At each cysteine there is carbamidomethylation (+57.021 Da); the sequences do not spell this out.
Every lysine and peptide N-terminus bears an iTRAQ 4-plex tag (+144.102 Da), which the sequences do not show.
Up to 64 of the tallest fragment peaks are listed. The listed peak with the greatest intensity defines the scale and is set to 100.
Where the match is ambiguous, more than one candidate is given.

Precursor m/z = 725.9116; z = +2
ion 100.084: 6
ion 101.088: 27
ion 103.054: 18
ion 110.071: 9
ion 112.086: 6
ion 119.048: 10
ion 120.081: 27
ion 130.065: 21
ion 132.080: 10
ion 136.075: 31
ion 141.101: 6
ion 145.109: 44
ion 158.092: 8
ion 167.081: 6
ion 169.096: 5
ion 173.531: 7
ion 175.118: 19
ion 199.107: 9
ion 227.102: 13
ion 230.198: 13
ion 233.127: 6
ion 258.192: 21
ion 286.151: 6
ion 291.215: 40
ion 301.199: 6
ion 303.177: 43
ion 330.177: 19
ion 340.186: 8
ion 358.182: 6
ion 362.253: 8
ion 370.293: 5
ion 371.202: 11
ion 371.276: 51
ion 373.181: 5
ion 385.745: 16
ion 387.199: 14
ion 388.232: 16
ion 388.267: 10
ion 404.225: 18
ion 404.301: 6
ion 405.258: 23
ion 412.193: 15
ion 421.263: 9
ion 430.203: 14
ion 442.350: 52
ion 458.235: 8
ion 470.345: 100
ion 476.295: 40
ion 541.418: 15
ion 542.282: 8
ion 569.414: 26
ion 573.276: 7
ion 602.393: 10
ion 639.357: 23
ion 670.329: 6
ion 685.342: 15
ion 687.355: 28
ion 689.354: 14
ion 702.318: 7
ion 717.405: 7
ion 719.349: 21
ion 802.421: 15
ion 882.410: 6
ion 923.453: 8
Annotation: y1 (175.118); y2 (303.177); y3 (404.225); y5 (719.349); y6 (882.410); b1 (258.192); b2 (371.276); b3 (470.345); b4 (569.414); y1-NH3 (158.092); y2-NH3 (286.151); y3-NH3 (387.199); y5-NH3 (702.318); a1 (230.198); a3 (442.350); a4 (541.418); parent-NH3^2 (717.405); imm. R-NH3 (112.086); imm. Y (136.075); whole tag (145.109)
Leading candidate: LLVVYPW[Dioxidation]TQR
Match confidence: moderate
Measured neutral mass: 1449.809 Da

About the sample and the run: Sample organism: Homo sapiens. Conditions of this sample: material: brain vessel tissue; groups in itraq mix: control and three intracranial aneurysm subgroups (pooled). Protein cleavage by trypsin. Instrument = LTQ Orbitrap; fragmentation = HCD.